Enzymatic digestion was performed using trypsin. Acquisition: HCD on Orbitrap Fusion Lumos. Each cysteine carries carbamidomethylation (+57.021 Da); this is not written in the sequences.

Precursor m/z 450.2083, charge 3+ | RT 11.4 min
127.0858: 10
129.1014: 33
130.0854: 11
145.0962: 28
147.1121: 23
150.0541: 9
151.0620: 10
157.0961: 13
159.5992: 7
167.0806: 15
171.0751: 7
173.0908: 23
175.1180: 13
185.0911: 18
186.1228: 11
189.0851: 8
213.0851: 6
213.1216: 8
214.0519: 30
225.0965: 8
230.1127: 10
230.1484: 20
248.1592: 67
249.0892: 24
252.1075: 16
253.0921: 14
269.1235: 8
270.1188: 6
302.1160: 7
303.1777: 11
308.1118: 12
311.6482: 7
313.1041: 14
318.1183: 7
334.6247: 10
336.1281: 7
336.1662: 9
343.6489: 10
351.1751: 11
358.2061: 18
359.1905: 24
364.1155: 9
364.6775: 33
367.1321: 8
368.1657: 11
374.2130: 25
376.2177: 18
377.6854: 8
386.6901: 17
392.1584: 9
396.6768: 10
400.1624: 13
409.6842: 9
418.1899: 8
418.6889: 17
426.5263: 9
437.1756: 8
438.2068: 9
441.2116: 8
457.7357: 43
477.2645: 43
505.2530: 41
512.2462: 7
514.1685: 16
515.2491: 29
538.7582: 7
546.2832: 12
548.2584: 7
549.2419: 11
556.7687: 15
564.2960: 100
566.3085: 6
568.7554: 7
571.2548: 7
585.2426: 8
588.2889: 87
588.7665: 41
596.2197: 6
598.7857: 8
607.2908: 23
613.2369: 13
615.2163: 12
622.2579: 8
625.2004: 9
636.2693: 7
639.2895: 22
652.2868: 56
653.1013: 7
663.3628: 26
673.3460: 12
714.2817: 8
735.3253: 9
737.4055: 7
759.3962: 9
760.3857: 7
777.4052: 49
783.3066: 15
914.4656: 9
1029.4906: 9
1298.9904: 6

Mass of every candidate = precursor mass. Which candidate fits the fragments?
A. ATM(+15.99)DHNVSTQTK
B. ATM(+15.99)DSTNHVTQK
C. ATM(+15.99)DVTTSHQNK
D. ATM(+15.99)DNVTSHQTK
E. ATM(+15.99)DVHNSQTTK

A, ATM(+15.99)DHNVSTQTK. b and y ions that find a matching peak: 14 for A, 9 for B, 8 for C, 10 for D and 11 for E.

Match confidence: almost certain, 99%
Peak annotations:
  129.10 y1-H2O
  130.09 y1-NH3
  145.10 a2
  147.11 y1
  173.09 b2
  230.15 y2-H2O
  248.16 y2
  302.12 b3-H2O
  334.62 b6-H2O^2
  351.18 int(HNV)
  358.21 y3-H2O
  359.19 y3-NH3
  364.12 int(TM(+15.99)D)
  367.13 int(DHN)
  376.22 y3
  418.19 int(STQT)
  426.53 y11^3
  438.21 int(HNVS)
  457.74 y8^2
  477.26 y4
  514.17 int(M(+15.99)DHN)
  515.25 y9^2
  546.28 y5-H2O
  556.77 y10-CH4SO^2
  564.30 y5
  588.77 y10^2
  607.29 y11-CH4SO^2
  622.26 b6-CH4SO
  639.29 y11^2
  663.36 y6
  759.40 y7-H2O
  760.39 y7-NH3
  777.41 y7
  914.47 y8
  1029.49 y9